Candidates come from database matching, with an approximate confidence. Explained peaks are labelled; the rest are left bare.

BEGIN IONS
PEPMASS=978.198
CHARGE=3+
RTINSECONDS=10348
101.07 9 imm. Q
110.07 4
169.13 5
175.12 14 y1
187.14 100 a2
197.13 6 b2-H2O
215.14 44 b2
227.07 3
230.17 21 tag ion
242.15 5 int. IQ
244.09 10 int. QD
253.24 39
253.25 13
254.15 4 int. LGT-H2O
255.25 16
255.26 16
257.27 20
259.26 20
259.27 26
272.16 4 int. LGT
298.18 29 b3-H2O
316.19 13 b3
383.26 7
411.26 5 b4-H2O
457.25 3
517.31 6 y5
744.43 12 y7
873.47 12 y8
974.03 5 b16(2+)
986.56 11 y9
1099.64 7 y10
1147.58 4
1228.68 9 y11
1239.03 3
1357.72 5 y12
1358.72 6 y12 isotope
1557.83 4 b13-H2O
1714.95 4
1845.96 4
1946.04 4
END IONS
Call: TLTIQDTGVGMTK[TMT6plex]EEIIENLGTIAR - 90%
Formula: C123[13C]4H219N32[15N]O43S | Explained intensity: 64% | Bonds covered: 10 of 24 | Source protein: Heat shock protein 75 kDa, mitochondrial (MGAL_10B063912, A0A8B6CAW2) | Organism: Mytilus galloprovincialis | Precursor neutral mass: 2931.572 Da | Residues the ladder does not order: T1-L2, I4-K13, N19-L20, G21-A24

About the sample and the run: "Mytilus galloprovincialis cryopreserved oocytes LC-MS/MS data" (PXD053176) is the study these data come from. The material is from Mytilus galloprovincialis. Sample details: material: oocytes; multiplexed conditions: seawater control, DMSO 1.5 M, ethylene glycol 1.5 M, each cryoprotectant with flash freezing or monitored slow freezing; fraction: 5. Enzymatic digestion was performed using trypsin. For these measurements the instrument was LTQ Orbitrap Elite.